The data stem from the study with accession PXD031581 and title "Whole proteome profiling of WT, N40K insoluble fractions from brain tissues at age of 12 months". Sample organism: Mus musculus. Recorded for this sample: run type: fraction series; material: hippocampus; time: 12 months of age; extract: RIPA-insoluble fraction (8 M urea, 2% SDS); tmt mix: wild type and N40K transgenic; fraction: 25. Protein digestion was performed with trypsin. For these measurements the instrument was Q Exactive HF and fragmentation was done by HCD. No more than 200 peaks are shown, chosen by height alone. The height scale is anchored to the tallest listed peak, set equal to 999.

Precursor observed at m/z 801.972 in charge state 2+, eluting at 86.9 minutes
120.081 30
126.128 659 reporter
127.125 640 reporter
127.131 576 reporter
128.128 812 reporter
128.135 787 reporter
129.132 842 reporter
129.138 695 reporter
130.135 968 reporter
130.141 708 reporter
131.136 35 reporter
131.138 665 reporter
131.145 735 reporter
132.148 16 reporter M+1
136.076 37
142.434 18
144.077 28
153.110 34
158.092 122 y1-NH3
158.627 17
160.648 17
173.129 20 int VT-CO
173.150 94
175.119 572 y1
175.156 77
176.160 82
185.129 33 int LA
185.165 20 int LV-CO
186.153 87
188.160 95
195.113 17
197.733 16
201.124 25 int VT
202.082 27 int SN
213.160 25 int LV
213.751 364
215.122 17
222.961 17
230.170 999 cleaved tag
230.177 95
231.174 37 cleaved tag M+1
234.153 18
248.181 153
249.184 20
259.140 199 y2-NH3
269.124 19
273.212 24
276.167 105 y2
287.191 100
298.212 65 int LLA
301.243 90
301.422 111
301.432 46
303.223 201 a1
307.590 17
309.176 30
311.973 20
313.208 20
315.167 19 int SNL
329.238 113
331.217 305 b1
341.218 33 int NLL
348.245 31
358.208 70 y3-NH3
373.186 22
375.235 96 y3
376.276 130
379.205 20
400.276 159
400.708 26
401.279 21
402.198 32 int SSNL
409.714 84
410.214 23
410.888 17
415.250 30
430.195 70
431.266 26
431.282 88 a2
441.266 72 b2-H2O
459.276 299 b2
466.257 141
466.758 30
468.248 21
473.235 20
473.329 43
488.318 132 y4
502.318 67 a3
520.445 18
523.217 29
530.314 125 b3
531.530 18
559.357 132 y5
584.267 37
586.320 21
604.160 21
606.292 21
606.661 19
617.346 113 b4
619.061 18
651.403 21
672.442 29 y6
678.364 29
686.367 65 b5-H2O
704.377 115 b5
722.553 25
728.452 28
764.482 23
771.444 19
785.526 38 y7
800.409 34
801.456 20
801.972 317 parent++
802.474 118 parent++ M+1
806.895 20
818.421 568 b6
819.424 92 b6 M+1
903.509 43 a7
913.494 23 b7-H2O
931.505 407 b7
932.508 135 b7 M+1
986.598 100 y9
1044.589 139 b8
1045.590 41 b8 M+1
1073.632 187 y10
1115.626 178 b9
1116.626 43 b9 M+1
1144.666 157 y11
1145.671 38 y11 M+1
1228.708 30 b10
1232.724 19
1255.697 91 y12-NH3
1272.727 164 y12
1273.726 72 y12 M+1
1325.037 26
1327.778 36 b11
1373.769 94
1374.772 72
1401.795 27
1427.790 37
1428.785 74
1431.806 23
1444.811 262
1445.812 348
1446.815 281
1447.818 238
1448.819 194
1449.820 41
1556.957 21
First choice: [TMT6plex]-TQASSNLLALVTR (confidence 0.99)
PTMs: a TMT 6/10/11-plex tag on the N-terminus; Matched intensity: 75%; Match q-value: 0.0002; Source protein: Serine/threonine-protein kinase ULK2 (Ulk2, Q9QY01); Protein positions: 613-625; Organism: Mus musculus; Observed mass: 1601.929 Da; Order taken from the database: none